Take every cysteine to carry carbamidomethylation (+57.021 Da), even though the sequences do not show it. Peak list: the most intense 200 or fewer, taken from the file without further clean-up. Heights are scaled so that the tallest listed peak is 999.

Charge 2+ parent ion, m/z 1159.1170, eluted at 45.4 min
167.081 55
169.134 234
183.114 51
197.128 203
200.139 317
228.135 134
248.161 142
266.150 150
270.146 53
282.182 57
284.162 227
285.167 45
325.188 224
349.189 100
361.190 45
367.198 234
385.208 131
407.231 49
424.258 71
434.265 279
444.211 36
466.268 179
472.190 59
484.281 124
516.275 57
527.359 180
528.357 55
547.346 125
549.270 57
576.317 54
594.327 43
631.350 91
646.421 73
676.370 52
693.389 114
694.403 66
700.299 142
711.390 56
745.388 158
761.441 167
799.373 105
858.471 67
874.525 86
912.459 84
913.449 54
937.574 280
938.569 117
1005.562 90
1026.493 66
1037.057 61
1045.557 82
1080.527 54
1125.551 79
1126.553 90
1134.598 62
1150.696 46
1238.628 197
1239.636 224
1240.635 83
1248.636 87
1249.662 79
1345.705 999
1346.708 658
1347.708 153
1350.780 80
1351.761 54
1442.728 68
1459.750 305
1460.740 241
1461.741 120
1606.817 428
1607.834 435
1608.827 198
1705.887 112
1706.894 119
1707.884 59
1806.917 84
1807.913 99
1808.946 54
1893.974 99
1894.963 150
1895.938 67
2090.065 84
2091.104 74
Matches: {"NLPVSTVFNPNEMIDVISVTK": "99%"}
PTMs: none
Precursor mass error: +6.9 ppm
Measured neutral mass: 2316.219 Da
Order not fixed by the main ion series: N1-L2, S18-V19, T20-K21
Identified fragments: 1345.71 = y12, 1346.71 = y12 isotope, 1607.83 = y14 isotope, 1606.82 = y14, 200.14 = a2, 1459.75 = y13, 434.27 = y4, 169.13 = int(PV-CO), 284.16 = int(PVS), 325.19 = b3, 197.13 = int(PV), 1608.83 = y14 2nd isotope, 761.44 = y7, 1347.71 = y12 2nd isotope, 1894.96 = y17 isotope, 266.15 = int(PVS-H2O), 248.16 = y2, 700.30 = int(PNEMID), 228.14 = b2, 385.21 = int(PVST), 547.35 = y5, 1706.89 = y15 isotope, 693.39 = b7-H2O, 1705.89 = y15, 1893.97 = y17, 1807.91 = y16 isotope, 631.35 = int(PVSTVF), 1005.56 = y9, 1248.64 = y11, 874.53 = y8, 1806.92 = y16, 2090.07 = y19, 1045.56 = y19(2+), 646.42 = y6, 424.26 = b4, 1442.73 = y13-NH3, 858.47 = b8, 1134.60 = y10, 472.19 = int(PNEM), 1707.88 = y15 2nd isotope, 711.39 = b7, 407.23 = b4-NH3, 361.19 = int(VFN), 285.17 = int(PVS) isotope, 594.33 = b6-H2O

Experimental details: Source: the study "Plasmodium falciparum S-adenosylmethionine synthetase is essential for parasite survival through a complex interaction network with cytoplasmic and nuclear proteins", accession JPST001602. The sample: organism: Plasmodium falciparum; strain: NF54; extract: streptavidin pull-down of biotinylated proteins; method: nanoLC-MS/MS Orbitrap Exploris 480 DDA positive mode. Protease for the digest: trypsin. Note that fragmentation was by HCD.